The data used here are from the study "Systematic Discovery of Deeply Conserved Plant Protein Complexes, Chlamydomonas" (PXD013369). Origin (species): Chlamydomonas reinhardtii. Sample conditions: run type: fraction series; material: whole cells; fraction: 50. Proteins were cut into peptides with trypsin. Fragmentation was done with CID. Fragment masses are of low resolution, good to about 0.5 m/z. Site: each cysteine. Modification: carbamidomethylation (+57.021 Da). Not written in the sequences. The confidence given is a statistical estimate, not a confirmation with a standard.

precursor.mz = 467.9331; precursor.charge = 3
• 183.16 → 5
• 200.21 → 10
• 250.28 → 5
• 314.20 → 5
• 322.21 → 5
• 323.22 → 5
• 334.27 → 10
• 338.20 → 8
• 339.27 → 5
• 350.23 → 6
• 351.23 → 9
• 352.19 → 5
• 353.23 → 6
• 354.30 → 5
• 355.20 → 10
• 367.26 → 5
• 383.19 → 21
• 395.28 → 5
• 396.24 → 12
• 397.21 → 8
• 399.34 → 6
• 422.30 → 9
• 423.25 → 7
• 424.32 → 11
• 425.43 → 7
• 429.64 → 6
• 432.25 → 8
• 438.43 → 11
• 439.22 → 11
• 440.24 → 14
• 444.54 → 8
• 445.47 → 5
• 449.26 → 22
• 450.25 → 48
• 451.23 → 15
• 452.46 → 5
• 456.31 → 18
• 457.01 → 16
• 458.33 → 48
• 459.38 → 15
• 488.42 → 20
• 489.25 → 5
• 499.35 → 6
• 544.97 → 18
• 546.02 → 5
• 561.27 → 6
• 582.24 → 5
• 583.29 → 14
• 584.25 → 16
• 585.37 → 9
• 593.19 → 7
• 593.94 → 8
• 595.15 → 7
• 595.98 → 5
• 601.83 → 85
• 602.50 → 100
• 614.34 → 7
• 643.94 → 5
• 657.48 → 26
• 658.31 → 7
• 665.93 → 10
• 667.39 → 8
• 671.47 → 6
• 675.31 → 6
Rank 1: AQNITFLDVRPK
Posterior probability: 0.99
Mods: none
Formula: C63H104N18O18
Calculated monoisotopic mass: 1400.7776 Da
Share of listed intensity explained: 23%
Backbone bonds with an ion: 7 of 11
Protein: Rhodanese domain-containing protein (CHLRE_01g028950v5, A0A2K3E6L6)
Location: 51-62
Species: Chlamydomonas reinhardtii
Order not fixed by the main ion series: T5-F6, V9-K12
Annotation: 200.21 b2; 314.20 b3; 383.19 y3-NH3; 488.42 y8²⁺; 499.35 y4; 544.97 y9²⁺; 601.83 y10²⁺; 614.34 y5; 665.93 y11²⁺; 675.31 b6